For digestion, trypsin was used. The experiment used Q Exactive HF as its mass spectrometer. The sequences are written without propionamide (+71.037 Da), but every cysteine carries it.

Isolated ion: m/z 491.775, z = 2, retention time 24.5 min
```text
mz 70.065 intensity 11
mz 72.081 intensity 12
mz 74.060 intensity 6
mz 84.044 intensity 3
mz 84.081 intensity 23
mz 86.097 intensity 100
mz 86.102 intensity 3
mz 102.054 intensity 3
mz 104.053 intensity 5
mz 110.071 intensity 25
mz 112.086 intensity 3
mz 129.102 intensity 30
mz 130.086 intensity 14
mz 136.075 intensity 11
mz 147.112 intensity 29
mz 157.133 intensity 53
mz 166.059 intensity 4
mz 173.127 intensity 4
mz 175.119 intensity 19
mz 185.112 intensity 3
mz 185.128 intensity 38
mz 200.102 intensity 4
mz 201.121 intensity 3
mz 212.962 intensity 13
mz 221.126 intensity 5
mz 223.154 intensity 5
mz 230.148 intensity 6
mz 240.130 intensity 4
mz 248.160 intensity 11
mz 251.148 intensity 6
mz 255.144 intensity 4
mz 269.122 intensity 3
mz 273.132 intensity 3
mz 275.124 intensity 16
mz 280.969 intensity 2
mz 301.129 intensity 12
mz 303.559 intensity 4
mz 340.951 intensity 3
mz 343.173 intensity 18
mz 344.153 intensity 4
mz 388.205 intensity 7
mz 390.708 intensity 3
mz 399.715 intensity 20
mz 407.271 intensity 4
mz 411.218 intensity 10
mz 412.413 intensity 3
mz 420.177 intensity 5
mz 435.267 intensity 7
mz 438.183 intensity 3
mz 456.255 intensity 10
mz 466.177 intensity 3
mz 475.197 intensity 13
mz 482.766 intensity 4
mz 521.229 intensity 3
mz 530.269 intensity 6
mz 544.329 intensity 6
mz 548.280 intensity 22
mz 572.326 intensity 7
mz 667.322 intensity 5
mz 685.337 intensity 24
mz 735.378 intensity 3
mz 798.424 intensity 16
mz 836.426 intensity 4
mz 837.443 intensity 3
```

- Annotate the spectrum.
  147.11,y1
248.16,y2
411.22,y3
548.28,y4
685.34,y5
343.17,y5 2+
798.42,y6
399.72,y6 2+
456.26,y7 2+
185.13,b2
435.27,b4
572.33,b5
735.38,b6
836.43,b7
129.10,y1-H2O
130.09,y1-NH3
230.15,y2-H2O
530.27,y4-H2O
667.32,y5-H2O
390.71,y6-H2O 2+
157.13,a2
544.33,a5
482.77,p-H2O 2+
223.15,int. IH-CO
251.15,int. IH
273.13,int. HY-CO
275.12,int. HH
301.13,int. HY
388.21,int. IHH
438.18,int. HHY
74.06,T immonium
84.08,K-NH3 immonium
86.10,L/I immonium
110.07,H immonium
136.08,Y immonium

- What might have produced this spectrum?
  ALIHHYTK, 99%